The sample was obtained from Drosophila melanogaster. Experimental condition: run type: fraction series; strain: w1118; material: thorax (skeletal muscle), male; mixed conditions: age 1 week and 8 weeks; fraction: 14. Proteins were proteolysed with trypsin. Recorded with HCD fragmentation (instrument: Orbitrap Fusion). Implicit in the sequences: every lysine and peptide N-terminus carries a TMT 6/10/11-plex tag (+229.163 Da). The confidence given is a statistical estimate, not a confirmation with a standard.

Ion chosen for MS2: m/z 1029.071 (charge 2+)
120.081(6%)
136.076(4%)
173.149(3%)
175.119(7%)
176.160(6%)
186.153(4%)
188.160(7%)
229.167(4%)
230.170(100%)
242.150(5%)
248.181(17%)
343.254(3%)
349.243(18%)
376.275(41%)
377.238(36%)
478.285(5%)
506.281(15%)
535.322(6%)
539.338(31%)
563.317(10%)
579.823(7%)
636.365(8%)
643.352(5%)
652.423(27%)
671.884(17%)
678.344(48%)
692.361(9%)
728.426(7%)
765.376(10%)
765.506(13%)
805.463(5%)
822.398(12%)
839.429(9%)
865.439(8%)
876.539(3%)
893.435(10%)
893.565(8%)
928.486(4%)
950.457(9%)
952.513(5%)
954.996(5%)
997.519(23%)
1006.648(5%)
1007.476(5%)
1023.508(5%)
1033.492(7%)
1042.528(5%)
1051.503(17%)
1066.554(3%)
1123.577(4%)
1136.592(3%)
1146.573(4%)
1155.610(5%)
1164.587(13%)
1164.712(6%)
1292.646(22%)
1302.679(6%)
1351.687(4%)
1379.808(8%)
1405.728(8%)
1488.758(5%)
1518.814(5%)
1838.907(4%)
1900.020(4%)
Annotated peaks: y(1) at 376.275; y(2) at 539.338; y(3) at 652.423; y(4) at 765.506; y(5) at 893.565; y(6) at 1006.648; y(8) at 1164.712; y(11) at 1379.808; b(1) at 377.238; b(2) at 563.317; b(3) at 678.344; b(4) at 765.376; b(5) at 822.398; b(6) at 893.435; b(7) at 950.457; b(8) at 1051.503; b(9) at 1164.587; b(10) at 1292.646; b(11) at 1405.728; b(12) at 1518.814; y(5)-NH3 at 876.539; b(8)-H2O at 1033.492; b(9)-H2O at 1146.573; a(1) at 349.243; a(2) at 535.322; a(6) at 865.439; a(8) at 1023.508; a(9) at 1136.592; internal LQ at 242.150; immonium F at 120.081; immonium Y at 136.076; cleaved tag at 230.170
Top hit: FWDSGAGTLQILYK [0.90]
Modified residues: only the fixed ones
Calculated monoisotopic mass: 2056.1399 Da
Explained intensity: 70%
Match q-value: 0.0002
Protein: Tomosyn, isoform C (Tomosyn, Q9VYK6)
Protein's organism: Drosophila melanogaster
Measured neutral mass: 2056.127 Da
Residues whose order the peaks leave open: none